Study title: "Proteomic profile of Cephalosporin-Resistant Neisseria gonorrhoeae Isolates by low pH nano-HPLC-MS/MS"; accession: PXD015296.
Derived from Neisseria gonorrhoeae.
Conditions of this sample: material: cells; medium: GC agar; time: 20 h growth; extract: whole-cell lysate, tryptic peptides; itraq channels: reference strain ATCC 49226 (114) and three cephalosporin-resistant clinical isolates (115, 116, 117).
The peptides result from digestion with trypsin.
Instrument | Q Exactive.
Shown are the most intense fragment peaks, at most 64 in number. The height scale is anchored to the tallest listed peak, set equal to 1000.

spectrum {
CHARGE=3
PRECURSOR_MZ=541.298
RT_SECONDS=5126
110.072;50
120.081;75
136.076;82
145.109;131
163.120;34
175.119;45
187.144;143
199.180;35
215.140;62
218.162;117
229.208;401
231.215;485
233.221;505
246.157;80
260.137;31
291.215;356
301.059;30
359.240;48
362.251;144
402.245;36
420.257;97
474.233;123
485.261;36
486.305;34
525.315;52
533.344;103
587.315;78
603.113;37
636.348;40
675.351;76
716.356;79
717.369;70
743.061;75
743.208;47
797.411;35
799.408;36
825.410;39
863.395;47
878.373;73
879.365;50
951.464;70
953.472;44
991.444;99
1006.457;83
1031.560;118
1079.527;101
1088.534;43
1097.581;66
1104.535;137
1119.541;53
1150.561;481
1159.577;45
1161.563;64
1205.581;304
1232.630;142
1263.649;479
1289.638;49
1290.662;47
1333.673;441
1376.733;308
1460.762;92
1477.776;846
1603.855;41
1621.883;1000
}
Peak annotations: 291.22 (y1 +K(+144.10)) | 362.25 (y2 +A) | 525.32 (y3 +Y) | 951.46 (y6 +FE(+21.98)Q) | 1079.53 (y7 +Q) | 1150.56 (y8 +A) | 1263.65 (y9 +L) | 1376.73 (y10 +L) | 246.16 (b1 +(+144.10)-T) | 359.24 (b2 +L) | 1097.58 (b8) | 636.35 (y4-17) | 218.16 (a1) | 1621.88 (p) | 120.08 (imm. F) | 136.08 (imm. Y) | 145.11 (whole tag)
Candidates, best first:
1. (+144.10)-TLLAQFEQYAK(+144.10) with a sodium ion in place of a proton (+21.982 Da) (unlocalised) (strong, 90%)
Precursor neutral mass: 1620.872 Da